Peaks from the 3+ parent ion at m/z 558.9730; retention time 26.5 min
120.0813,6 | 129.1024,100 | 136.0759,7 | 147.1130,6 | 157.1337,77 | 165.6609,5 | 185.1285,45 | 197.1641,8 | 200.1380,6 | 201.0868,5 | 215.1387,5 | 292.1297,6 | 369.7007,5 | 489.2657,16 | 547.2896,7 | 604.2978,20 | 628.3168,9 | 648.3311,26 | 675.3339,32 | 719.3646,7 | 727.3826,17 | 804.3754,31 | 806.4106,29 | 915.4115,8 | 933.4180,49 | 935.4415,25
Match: KIVAEAKESATTEAAR
Confidence: high
Formula: C70H123N21O26 | Calculated mass: 1673.8948 Da | Intensity explained: 17% | Bond coverage: 5 of 15 | Neutral mass: 1673.897 Da | Order not fixed by the main ion series: K1-K7, T12-R16
Explained peaks: [(547.2896, "y5"), (648.3311, "y6"), (719.3646, "y7"), (806.4106, "y8"), (935.4415, "y9")]
Looks chimeric with: ALEEADGDVAK [z=2] - y1 147.1130, b2 185.1285, y5 489.2657, y6 604.2978, y7 675.3339, y8 804.3754, y9 933.4180

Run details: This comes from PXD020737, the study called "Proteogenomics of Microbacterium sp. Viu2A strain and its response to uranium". The sample derives from Microbacterium sp. Recorded for this sample: strain: Viu2A. Digestion of the proteins employed trypsin. Acquisition was done on Q Exactive HF.